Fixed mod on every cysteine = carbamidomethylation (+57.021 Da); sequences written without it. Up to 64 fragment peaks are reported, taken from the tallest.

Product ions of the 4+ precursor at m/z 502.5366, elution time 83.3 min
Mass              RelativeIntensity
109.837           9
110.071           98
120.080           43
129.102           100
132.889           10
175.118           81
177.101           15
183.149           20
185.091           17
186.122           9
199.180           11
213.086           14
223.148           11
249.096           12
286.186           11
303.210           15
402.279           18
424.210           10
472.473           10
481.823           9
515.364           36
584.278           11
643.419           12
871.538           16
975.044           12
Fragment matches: 110.071 [imm H] | 120.080 [imm F] | 175.118 [y1] | 185.091 [a2] | 186.122 [int(KG)] | 213.086 [b2] | 286.186 [y2-NH3] | 303.210 [y2] | 402.279 [y3] | 515.364 [y4] | 643.419 [y5] | 871.538 [y7]
Proposed peptide: DPIKGFLEHVDLQLVKR
Confidence: fairly confident
Formula: C92H151N25O25
Monoisotopic mass: 2006.1313 Da
Mass error: -7.0 ppm
Matched intensity: 61%
Bonds covered: 7 of 16
Protein match: Large ribosomal subunit protein bL25 (rplY, Q9K3T9)
Protein's organism: Streptomyces coelicolor
Observed mass: 2006.117 Da
Order taken from the database: D1-P2, I3-V10, D11-L12

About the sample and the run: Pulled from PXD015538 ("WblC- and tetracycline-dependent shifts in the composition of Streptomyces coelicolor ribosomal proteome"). The sample was obtained from Streptomyces coelicolor A3(2). Experimental condition: strain: A3(2); material: 70S ribosome fraction; genotype: wild type; treatment: untreated. The enzyme used for digestion was trypsin. MS2 spectra: HCD, acquired on Q Exactive.